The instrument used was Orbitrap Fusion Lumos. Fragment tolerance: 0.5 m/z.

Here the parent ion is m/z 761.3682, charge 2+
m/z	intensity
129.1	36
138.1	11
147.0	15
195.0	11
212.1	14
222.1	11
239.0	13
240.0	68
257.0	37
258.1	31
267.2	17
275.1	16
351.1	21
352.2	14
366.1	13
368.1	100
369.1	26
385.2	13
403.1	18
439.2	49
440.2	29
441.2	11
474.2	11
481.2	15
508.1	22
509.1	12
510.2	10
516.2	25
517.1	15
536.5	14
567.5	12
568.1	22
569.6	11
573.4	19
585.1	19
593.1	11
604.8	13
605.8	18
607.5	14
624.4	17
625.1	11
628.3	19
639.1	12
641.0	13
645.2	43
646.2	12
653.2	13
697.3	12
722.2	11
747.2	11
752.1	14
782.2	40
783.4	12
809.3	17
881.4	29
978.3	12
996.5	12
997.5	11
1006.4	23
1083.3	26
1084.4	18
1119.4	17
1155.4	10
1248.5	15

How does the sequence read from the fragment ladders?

In neutral form, the 2+ precursor at m/z 761.3682 has a mass of 1520.722 Da.

y ions in order from the C-terminus, measured from water plus a proton (19.018):
y1 147.0: +128.0 = K/Q
y2 275.1: +128.1 = K/Q
y3 403.1: +128.0 = K/Q
y4 516.2: +113.1 = L/I
y5 645.2: +129.0 = E
y6 782.2: +137.0 = H
y7 881.4: +99.2 = V
y8 996.5: +115.1 = D
y9 1083.3: +86.8 = S
The last y ion falls 438.4 short of MH+, which corresponds to residues left unassigned

b series read N-terminus first; origin at a proton (1.007):
b ion 240.0: +239.0 = residues left unassigned
b ion 368.1: +128.1 = K/Q
b ion 439.2: +71.1 = A
b ion 1006.4: +567.2 = residues left unassigned
b ion 1119.4: +113.0 = L/I
From the final b ion to the full peptide (MH+, water subtracted): 384.3 = residues left unassigned

Result: [239.0 Da](K/Q)ASDVHEL(K/Q)(K/Q)(K/Q), incomplete where a mass is shown. Leu and Ile weigh the same, so both are written L.

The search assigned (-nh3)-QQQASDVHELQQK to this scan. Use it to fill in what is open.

239.0 = (-nh3)-QQ (calculated 239.091)
The peptide's calculated mass is 1520.722 Da.

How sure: 99%
Annotated peaks: b3 at 368.1 | b2 at 240.0 | b4 at 439.2 | y5 at 645.2 | y6 at 782.2 | y2-H2O at 257.0 | y1-H2O at 129.1 | y7 at 881.4 | b3+i at 369.1 | y9 at 1083.3 | y4 at 516.2 | b9 at 1006.4 | b5-H2O at 508.1 | b3-NH3 at 351.1 | y9+i at 1084.4 | y3 at 403.1 | b10 at 1119.4 | y2 at 275.1 | y1 at 147.0 | a2 at 212.1 | y3-H2O at 385.2 | y8 at 996.5 | y5+i at 646.2 | y6+i at 783.4 | b7-H2O at 722.2